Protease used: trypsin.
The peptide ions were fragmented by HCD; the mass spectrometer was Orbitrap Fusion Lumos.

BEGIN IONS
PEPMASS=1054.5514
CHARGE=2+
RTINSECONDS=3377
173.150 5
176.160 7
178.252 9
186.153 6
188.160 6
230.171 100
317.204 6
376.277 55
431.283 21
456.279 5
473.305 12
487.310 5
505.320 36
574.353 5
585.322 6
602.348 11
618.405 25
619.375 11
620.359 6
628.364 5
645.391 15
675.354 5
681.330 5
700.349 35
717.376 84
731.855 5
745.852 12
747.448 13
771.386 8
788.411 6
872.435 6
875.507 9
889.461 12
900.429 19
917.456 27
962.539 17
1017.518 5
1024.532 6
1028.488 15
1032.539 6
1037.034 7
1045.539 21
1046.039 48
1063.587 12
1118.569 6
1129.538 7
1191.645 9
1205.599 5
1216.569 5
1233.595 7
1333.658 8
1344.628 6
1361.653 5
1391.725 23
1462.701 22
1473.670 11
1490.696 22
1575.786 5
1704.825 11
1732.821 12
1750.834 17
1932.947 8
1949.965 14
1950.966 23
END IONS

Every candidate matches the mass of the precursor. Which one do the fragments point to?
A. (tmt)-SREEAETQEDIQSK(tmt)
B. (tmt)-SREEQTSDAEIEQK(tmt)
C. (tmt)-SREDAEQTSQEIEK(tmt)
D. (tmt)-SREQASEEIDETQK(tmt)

C. Matches among the b and y ions: 5 for A, 7 for B, 21 for C and 7 for D.

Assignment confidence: 0.99
Fragment matches: whole tag 230.171, b1 317.204, y1 376.277, b2-NH3 456.279, b2 473.305, y2-H2O 487.310, y2 505.320, a3 574.353, b3-NH3 585.322, b3 602.348, y3 618.405, b10++ 681.330, b4-NH3 700.349, b4 717.376, b11++ 745.852, y4 747.448, b5-NH3 771.386, b5 788.411, y5 875.507, a6 889.461, b6-NH3 900.429, b6 917.456, y6 962.539, b7-NH3 1028.488, precursor-H2O++ 1045.539, precursor-NH3++ 1046.039, y7 1063.587, b8-NH3 1129.538, y8 1191.645, a9 1205.599, b9-NH3 1216.569, b9 1233.595, a10 1333.658, b10-NH3 1344.628, b10 1361.653, y10 1391.725, a11 1462.701, b11-NH3 1473.670, b11 1490.696, a13 1704.825, b13 1732.821